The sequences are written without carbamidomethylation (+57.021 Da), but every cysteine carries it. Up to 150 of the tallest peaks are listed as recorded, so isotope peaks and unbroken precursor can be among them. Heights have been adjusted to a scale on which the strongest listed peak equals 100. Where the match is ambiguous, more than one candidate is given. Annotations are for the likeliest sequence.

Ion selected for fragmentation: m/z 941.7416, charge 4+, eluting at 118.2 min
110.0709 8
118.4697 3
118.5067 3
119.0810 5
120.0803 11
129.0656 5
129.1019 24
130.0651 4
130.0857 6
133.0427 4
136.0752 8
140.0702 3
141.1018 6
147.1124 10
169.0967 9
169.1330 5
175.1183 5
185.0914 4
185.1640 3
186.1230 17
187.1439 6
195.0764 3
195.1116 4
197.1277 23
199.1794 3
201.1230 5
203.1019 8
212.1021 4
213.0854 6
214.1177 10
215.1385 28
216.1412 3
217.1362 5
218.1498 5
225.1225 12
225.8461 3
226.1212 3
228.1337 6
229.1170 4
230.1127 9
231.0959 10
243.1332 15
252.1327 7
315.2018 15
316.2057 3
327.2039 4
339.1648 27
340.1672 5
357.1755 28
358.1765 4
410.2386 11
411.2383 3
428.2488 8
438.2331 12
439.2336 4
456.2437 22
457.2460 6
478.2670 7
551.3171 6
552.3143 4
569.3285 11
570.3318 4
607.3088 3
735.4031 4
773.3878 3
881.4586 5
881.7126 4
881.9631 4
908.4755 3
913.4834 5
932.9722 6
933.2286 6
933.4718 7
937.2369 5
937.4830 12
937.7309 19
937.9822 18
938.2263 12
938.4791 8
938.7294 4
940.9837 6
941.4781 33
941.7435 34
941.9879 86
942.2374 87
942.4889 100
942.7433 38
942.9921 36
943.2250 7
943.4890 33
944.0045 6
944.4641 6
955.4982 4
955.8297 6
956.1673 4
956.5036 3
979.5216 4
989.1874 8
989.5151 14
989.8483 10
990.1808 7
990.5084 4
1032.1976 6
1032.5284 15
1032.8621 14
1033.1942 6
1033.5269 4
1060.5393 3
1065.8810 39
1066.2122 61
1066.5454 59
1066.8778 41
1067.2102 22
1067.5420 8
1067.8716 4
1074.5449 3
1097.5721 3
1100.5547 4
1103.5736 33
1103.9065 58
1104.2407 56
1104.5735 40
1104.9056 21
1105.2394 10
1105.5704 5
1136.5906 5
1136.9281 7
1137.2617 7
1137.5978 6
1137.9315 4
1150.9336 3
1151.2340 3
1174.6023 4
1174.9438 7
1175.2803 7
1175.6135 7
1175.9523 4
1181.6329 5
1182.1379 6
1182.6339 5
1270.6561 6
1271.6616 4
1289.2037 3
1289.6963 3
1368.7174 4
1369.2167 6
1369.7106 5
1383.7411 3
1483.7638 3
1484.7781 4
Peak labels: 147.1124: y1 | 218.1498: y2 | 315.2018: y3 | 478.2670: y4 | 607.3088: y5 | 735.4031: y6 | 979.5216: y8 | 1181.6329: y21(2+) | 1368.7174: y24(2+) | 955.4982: y25(3+) | 989.1874: y26(3+) | 1032.1976: y27(3+) | 1065.8810: y28(3+) | 1103.5736: y29(3+) | 1136.5906: y30(3+) | 1174.6023: y31(3+) | 243.1332: b2 | 357.1755: b3 | 456.2437: b4 | 569.3285: b5 | 129.1019: y1-H2O | 130.0857: y1-NH3 | 201.1230: y2-NH3 | 225.1225: b2-H2O | 339.1648: b3-H2O | 438.2331: b4-H2O | 551.3171: b5-H2O | 1270.6561: b23-NH3(2+) | 215.1385: a2 | 428.2488: a4 | 937.2369: prec-H2O(4+) | 937.4830: prec-NH3(4+) | 941.7435: prec(4+) | 141.1018: internal PA-CO | 169.0967: internal PA | 186.1230: internal NV-CO | 203.1019: internal TE-CO | 212.1021: internal TQ-H2O | 213.0854: internal TE-H2O | 214.1177: internal NV | 228.1337: internal LN | 229.1170: internal EV | 230.1127: internal TQ | 231.0959: internal TE | 327.2039: internal LNV | 133.0427: imm. C(cam) | 136.0752: imm. Y | 216.1412: a2 iso1 | 316.2057: y3 iso1 | 340.1672: b3-H2O iso1 | 358.1765: b3 iso1 | 439.2336: b4-H2O iso1 | 457.2460: b4 iso1 | 570.3318: b5 iso1 | 937.7309: prec-NH3(4+) iso1 | 937.9822: prec-NH3(4+) iso2 | 938.2263: prec-NH3(4+) iso3 | 941.9879: prec(4+) iso1 | 942.2374: prec(4+) iso2 | 942.4889: prec(4+) iso3 | 955.8297: y25(3+) iso1 | 956.1673: y25(3+) iso2 | 956.5036: y25(3+) iso3 | 989.5151: y26(3+) iso1 | 989.8483: y26(3+) iso2 | 990.1808: y26(3+) iso3 | 1032.5284: y27(3+) iso1 | 1032.8621: y27(3+) iso2 | 1033.1942: y27(3+) iso3 | 1066.2122: y28(3+) iso1 | 1066.5454: y28(3+) iso2 | 1066.8778: y28(3+) iso3 | 1103.9065: y29(3+) iso1 | 1104.2407: y29(3+) iso2 | 1104.5735: y29(3+) iso3 | 1136.9281: y30(3+) iso1 | 1137.2617: y30(3+) iso2 | 1137.5978: y30(3+) iso3 | 1174.9438: y31(3+) iso1 | 1175.2803: y31(3+) iso2 | 1175.6135: y31(3+) iso3 | 1182.1379: y21(2+) iso1 | 1182.6339: y21(2+) iso2 | 1369.2167: y24(2+) iso1 | 1369.7106: y24(2+) iso2
Hits:
1) ELNVITETQCTLGLTALRSDEVIDLMIKEYPAK | near certain
Formula: C164H275N41O55S2
Monoisotopic mass: 3762.9424 Da
Intensity explained: 74%
Cleavages seen: 16 of 32
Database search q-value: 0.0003
From protein: PHD finger protein 10 (PHF10, Q8WUB8)
Protein's organism: Homo sapiens
Neutral mass: 3762.937 Da
Residues the ladder does not order: E1-L2, C10-L12, G13-L25, M26-I27

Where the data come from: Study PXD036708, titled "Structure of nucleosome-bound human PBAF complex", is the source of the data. The material is from Homo sapiens. Structural study of the recombinant 13-subunit human PBAF chromatin remodeling complex bound to an in vitro acetylated nucleosome in the ADP-BeF3 state. Cross-linking mass spectrometry of the PBAF-nucleosome complex supported cryo-EM model building; the three runs are repeat injections of one cross-linked sample. Sample details: strain: Expi293F; material: purified recombinant PBAF complex bound to acetylated nucleosome; treatment: DSS cross-linking with ADP-BeF3. Digestion enzyme: trypsin. Data were collected with HCD fragmentation on Q Exactive.